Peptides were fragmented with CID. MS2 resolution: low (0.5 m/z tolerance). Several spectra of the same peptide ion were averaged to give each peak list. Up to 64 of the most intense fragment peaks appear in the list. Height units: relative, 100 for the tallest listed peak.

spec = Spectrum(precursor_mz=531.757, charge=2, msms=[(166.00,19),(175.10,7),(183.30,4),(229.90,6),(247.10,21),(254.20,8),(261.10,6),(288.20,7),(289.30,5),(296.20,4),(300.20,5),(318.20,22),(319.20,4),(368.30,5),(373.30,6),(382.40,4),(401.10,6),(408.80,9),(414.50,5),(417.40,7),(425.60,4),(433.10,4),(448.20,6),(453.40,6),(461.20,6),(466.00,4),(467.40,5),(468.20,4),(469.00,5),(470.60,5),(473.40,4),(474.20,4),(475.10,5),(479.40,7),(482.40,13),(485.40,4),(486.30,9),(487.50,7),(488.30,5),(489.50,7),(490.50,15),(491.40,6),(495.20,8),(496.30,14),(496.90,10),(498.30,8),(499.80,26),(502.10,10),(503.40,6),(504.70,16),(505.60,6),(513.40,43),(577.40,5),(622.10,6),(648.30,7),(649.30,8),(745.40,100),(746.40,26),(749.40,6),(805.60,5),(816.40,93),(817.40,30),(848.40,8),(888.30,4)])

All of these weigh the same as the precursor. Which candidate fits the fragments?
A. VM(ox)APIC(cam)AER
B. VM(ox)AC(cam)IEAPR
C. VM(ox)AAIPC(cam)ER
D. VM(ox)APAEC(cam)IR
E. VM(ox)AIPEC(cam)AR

D
b and y ions matched in the spectrum: 10 for A, 9 for B, 10 for C, 15 for D and 10 for E.

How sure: 99%
Peak identities: y_1 +R 175.10, y_2 +I 288.20, y_3 +C(cam) 448.20, y_5 +AE 648.30, y_6 +P 745.40, y_7 +A 816.40, y_7++ 408.80, y_8++ +M(ox) 482.40, b_2 +VM(ox) 247.10, b_3 +A 318.20, b_5 +PA 486.30, b_8 +EC(cam)I 888.30, b_3-H2O 300.20, y_6 isotope 746.40, y_7 isotope 817.40